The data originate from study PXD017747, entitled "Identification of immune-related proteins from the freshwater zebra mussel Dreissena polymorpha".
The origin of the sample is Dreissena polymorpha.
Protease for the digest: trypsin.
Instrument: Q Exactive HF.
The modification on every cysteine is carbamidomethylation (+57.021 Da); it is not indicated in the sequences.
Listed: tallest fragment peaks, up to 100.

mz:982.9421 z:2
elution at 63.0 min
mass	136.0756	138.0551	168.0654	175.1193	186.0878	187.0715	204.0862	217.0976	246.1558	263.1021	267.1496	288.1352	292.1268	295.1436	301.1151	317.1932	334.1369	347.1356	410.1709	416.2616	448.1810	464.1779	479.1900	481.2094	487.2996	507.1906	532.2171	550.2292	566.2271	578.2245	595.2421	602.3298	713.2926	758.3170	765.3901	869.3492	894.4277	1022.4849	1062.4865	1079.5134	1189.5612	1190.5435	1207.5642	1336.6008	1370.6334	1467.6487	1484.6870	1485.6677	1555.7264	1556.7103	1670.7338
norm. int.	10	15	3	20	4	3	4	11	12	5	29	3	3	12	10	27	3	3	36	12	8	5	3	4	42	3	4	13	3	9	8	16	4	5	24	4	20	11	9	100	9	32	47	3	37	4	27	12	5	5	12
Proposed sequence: FFDANYQGQEYDAVAAR
Probability correct: 0.99
Other contenders: none found
Mods: none | Elemental formula: C88H121N23O29 | Calculated mass: 1963.8701 Da | Intensity explained: 87% | Backbone bonds with an ion: 15 of 16 | Protein: Microtubule-associated protein RP/EB family member 1 (DPMN_155014, A0A9D4J7I1) | Location: 114-130 | Measured neutral mass: 1963.870 Da
Peak assignments:
- y1, 175.1193
- y2, 246.1558
- y3, 317.1932
- y4, 416.2616
- y5, 487.2996
- y6, 602.3298
- y7, 765.3901
- y8, 894.4277
- y9, 1022.4849
- y10, 1079.5134
- y11, 1207.5642
- y12, 1370.6334
- y13, 1484.6870
- y14, 1555.7264
- y15, 1670.7338
- b2, 295.1436
- b3, 410.1709
- b4, 481.2094
- b5, 595.2421
- b6, 758.3170
- y10-NH3, 1062.4865
- y11-H2O, 1189.5612
- y11-NH3, 1190.5435
- y13-NH3, 1467.6487
- b5-NH3, 578.2245
- b7-NH3, 869.3492
- a2, 267.1496
- AN internal, 186.0878
- DA internal, 187.0715
- FD internal, 263.1021
- YQ internal, 292.1268
- DAN internal, 301.1151
- FDA internal, 334.1369
- FDAN internal, 448.1810
- DANY internal, 464.1779
- imm Y, 136.0756